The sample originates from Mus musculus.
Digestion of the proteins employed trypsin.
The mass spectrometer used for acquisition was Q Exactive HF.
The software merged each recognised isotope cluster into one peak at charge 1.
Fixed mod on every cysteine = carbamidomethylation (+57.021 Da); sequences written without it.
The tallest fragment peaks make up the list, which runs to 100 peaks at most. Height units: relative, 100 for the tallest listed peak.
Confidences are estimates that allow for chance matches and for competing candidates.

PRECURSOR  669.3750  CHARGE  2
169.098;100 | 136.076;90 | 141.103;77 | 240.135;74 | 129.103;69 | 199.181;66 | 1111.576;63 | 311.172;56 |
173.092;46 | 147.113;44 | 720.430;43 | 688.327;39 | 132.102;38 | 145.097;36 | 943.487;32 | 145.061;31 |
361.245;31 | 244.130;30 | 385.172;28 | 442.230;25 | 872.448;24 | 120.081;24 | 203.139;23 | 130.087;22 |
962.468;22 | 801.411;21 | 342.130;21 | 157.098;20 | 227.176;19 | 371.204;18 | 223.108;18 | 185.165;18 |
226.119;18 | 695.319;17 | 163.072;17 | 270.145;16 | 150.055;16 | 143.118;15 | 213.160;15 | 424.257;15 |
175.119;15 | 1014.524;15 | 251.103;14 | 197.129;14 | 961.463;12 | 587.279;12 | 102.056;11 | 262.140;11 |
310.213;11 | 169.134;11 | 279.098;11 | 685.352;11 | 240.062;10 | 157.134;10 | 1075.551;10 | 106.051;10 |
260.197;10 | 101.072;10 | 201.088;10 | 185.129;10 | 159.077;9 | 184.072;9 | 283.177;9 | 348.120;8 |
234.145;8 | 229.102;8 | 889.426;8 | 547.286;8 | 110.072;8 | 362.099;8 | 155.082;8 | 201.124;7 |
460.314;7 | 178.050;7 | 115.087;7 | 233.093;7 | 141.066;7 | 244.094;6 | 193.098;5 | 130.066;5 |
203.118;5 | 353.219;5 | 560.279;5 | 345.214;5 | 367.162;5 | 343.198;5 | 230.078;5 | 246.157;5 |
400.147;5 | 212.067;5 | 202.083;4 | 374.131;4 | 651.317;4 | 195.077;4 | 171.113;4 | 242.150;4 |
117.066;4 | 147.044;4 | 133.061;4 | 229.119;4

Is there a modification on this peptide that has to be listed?
Negative.

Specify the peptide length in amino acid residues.
Residue count: 13.

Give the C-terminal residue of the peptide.
Lysine, written K.

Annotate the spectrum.
- y_1 +K, 147.113
- y_2 +S, 234.145
- y_3 +H, 371.204
- y_5 +SE, 587.279
- y_6 +T, 688.327
- y_7 +L, 801.411
- y_8 +A, 872.448
- y_9 +A, 943.487
- y_10 +A, 1014.524
- y_11 +P, 1111.576
- b_2 +LL, 227.176
- y_1-H2O, 129.103
- y_1-NH3, 130.087
- y_11-H2O++, 547.286
- a_2, 199.181
- int. PAA, 240.135
- int. PAAA, 311.172
- int. LPAA, 353.219
- int. PAAAL, 424.257
- immonium E, 102.056
- immonium H, 110.072

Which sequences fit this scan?
LLPAAALTSEHSK
Confidence: confident